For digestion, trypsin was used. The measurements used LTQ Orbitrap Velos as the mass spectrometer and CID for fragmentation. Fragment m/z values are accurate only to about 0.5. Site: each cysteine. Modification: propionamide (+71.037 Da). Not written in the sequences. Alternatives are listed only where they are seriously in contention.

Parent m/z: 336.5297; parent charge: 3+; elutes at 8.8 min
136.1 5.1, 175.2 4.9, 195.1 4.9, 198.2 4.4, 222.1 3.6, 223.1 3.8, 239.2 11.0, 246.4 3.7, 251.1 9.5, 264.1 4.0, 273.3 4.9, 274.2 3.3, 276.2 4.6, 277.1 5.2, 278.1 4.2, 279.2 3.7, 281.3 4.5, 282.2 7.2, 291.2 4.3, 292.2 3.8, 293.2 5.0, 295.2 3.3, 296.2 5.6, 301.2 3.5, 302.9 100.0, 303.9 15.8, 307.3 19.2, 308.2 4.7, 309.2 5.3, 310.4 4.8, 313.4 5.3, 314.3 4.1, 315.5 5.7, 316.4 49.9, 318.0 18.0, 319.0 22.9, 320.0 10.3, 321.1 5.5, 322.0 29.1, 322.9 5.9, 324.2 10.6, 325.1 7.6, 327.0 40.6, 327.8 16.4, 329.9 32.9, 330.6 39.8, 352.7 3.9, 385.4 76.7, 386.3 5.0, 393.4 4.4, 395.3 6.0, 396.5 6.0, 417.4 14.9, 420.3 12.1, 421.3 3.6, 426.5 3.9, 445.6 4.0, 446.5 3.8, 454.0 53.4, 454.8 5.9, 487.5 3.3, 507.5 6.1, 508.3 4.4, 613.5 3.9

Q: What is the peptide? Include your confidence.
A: THRPVIER
Probability: 99%

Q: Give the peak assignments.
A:
y7(3+)	302.9
y6(2+)	385.4
y7(2+)	454.0
p-18(3+)	330.6
y5(2+)	307.3
y3 or b7(2+)	417.4
b2	239.2
b3	395.3
y1	175.2
y5	613.5

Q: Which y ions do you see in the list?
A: y1, y5, y6 and y7.

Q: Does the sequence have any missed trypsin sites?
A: There are none.

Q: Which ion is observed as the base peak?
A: At m/z 302.9: y7(3+), corresponding to the last 7 residues (HRPVIER), charge 3+.

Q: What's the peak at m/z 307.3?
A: The signal at m/z 307.3 is annotated y5(2+): the last 5 residues (PVIER), charge 2+.